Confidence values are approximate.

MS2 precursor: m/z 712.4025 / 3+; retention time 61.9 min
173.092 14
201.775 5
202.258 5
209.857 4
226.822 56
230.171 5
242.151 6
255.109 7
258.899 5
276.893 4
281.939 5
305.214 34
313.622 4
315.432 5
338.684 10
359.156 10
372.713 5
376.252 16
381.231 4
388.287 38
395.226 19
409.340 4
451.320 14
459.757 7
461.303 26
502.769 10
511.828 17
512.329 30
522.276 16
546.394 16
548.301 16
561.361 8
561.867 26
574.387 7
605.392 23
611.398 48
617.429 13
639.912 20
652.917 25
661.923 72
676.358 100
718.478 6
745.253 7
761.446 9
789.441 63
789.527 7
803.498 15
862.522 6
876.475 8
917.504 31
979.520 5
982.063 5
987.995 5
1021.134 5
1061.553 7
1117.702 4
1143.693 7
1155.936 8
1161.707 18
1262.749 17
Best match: [+304.2071]-AGDQIQSGVDAAIK[+304.2071]PG
Assignment confidence: confident, 99%
Elemental formula: C80[13C]14H157N21[15N]4O30; Error: -1.1 ppm; Explained intensity: 35%; Bond coverage: 9 of 15; Neutral mass: 2134.186 Da
Annotation: y2 = 173.092; intact tag = 305.214; int SGVD = 359.156; b1 = 376.252; b3 = 548.301; y3 = 605.392; int AIK[+304.2071] = 617.429; b4 = 676.358; y4 = 718.478; a5 = 761.446; b5 = 789.441; b6 = 917.504; b14++ = 982.063; b8 = 1061.553

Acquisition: For digestion, trypsin was used. Mass spectrometer: Orbitrap Fusion Lumos.